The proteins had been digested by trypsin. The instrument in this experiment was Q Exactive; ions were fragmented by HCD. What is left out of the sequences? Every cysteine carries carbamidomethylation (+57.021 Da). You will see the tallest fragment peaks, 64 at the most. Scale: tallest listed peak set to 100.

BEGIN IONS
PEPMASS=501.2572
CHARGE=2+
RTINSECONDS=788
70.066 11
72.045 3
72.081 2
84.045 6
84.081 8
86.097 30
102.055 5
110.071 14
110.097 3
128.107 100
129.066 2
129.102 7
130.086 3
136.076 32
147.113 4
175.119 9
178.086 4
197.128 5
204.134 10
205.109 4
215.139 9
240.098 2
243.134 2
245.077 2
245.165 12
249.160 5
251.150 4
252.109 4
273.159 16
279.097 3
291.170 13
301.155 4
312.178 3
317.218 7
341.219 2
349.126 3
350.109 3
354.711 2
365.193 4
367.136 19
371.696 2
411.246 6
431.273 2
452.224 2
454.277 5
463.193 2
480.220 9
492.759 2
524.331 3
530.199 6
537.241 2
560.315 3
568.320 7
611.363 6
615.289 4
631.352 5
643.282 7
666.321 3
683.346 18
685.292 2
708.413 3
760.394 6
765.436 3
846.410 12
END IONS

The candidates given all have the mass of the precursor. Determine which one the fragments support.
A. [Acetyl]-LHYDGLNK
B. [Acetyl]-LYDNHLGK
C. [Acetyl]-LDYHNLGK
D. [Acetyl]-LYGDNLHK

The peptide is [Acetyl]-LYDNHLGK (B). Counting the matched b and y ions gives 2 for A, 8 for B, 6 for C and 3 for D.

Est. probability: 0.85
Peak identities: 147.113 y1, 204.134 y2, 317.218 y3, 454.277 y4, 568.320 y5, 683.346 y6, 846.410 y7, 685.292 b5, 129.102 y1-H2O, 130.086 y1-NH3, 666.321 y6-NH3, 301.155 b2-H2O, 128.107 a1, 291.170 a2, 251.150 HL internal, 252.109 NH internal, 279.097 YD internal, 365.193 NHL internal, 367.136 DNH internal, 480.220 DNHL internal, 530.199 YDNH internal, 84.081 immonium K-NH3, 86.097 immonium L/I, 110.071 immonium H, 136.076 immonium Y